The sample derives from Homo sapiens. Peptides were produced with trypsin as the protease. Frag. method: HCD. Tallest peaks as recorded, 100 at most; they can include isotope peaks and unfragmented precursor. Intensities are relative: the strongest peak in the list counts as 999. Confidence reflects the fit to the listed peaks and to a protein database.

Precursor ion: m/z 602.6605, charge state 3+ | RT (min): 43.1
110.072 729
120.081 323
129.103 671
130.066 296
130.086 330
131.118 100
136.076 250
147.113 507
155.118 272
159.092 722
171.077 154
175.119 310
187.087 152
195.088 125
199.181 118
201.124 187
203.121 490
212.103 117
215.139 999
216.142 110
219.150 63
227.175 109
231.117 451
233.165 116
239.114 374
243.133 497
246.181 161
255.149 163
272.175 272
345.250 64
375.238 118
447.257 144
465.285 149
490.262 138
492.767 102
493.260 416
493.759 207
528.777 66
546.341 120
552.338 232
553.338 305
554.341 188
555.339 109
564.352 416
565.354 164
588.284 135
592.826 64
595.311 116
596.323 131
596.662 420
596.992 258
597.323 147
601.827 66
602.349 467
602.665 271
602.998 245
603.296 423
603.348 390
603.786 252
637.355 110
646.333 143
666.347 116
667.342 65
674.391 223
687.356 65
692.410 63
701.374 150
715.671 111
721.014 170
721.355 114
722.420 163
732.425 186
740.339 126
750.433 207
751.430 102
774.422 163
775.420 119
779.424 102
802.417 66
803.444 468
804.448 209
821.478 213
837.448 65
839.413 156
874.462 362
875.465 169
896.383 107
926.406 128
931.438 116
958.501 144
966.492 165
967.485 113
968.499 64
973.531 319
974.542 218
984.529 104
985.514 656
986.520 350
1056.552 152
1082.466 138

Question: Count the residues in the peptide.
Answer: Number of residues: 15.

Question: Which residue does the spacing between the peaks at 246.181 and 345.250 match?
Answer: Gap 99.069: valine (V), residue mass 99.068.

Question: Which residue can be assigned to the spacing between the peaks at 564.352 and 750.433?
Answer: The interval measures 186.081 and matches tryptophan (W), residue mass 186.079.

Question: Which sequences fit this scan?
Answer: HTLLVWAPNHYQ(deam)VVK [strong, 95%]

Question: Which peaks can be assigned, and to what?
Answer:
y1: 147.11
y2: 246.18
y3: 345.25
y5: 637.36
y6: 774.42
y8: 985.51
y8²⁺: 493.26
y9: 1056.55
y9²⁺: 528.78
b2: 239.11
b4: 465.29
b5: 564.35
b6: 750.43
b7: 821.48
y1-H2O: 129.10
y1-NH3: 130.09
b5-H2O: 546.34
b6-H2O: 732.43
b7-H2O: 803.44
prec-H2O³⁺: 596.66
prec³⁺: 602.67
int(PNHYQ(deam)V): 740.34
imm(H): 110.07
imm(Y): 136.08
imm(W): 159.09
y8²⁺ M+1: 493.76
b5 M+1: 565.35
prec-H2O³⁺ M+1: 596.99
prec-H2O³⁺ M+2: 597.32
prec³⁺ M+1: 603.00
b6 M+1: 751.43
y6 M+1: 775.42
b7-H2O M+1: 804.45
y8 M+1: 986.52

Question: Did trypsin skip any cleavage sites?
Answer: Missed sites: 0.

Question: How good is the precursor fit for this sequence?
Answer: The error is -1.5 ppm relative to the theoretical m/z of 602.6614.